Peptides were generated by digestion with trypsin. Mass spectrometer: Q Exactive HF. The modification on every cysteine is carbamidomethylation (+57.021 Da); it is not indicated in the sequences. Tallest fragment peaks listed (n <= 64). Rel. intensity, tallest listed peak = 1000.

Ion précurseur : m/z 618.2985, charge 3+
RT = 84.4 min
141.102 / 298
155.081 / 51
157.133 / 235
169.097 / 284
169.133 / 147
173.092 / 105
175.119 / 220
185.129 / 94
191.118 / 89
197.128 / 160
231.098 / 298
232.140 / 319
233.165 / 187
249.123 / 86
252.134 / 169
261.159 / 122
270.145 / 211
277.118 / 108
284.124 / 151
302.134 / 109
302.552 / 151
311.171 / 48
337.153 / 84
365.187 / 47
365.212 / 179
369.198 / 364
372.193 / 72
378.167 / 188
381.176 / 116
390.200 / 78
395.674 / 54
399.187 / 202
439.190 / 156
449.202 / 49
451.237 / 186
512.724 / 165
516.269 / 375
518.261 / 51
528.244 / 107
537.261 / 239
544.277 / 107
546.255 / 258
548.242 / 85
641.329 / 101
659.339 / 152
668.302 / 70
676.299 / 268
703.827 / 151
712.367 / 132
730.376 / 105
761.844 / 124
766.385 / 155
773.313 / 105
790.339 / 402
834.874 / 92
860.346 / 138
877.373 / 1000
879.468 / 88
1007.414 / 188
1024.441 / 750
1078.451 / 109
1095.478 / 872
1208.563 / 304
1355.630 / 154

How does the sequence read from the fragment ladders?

The precursor at m/z 618.2985, charge 3+, has a neutral mass of 1851.874 Da.

Stepping through the y ions from the C-terminus, beginning from water plus a proton (19.018):
y1 175.119: +156.101 = R
y2 232.140: +57.021 = G
y3 369.198: +137.058 = H
y4 516.269: +147.071 = F
y5 676.299: +160.030 = C(+57.02)
y6 790.339: +114.040 = N
y7 877.373: +87.034 = S
y8 1024.441: +147.068 = F
y9 1095.478: +71.037 = A
y10 1208.563: +113.085 = L/I
y11 1355.630: +147.067 = F
From the last y ion to the intact peptide (MH+): 497.25 = a gap (residues unknown)

What the steps support is [497.25]FLAFSNCFHGR; they leave the rest open. L stands for leucine or isoleucine, which have the same mass.

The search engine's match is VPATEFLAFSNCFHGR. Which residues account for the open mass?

497.25 Da is VPATE, whose residues add up to 497.249.
Whole peptide: calculated 1851.873 Da, measured 1851.874.

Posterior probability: 99%
Peak annotations:
175.119 → y1
232.140 → y2
369.198 → y3
516.269 → y4
676.299 → y5
790.339 → y6
395.674 → y6^2+
877.373 → y7
439.190 → y7^2+
1024.441 → y8
512.724 → y8^2+
1095.478 → y9
548.242 → y9^2+
1208.563 → y10
1355.630 → y11
197.128 → b2
773.313 → y6-17
860.346 → y7-17
1007.414 → y8-17
1078.451 → y9-17
169.133 → a2
141.102 → internal PA-28
155.081 → internal AT-18
157.133 → internal LA-28
169.097 → internal PA
173.092 → internal AT
185.129 → internal LA
231.098 → internal TE
233.165 → internal FL-28
249.123 → internal EF-28
252.134 → internal PAT-18
261.159 → internal FL
270.145 → internal PAT
277.118 → internal EF
284.124 → internal ATE-18
302.134 → internal ATE
372.193 → internal EFL-18
378.167 → internal TEF
390.200 → internal EFL
399.187 → internal PATE
449.202 → internal ATEF
546.255 → internal PATEF
659.339 → internal PATEFL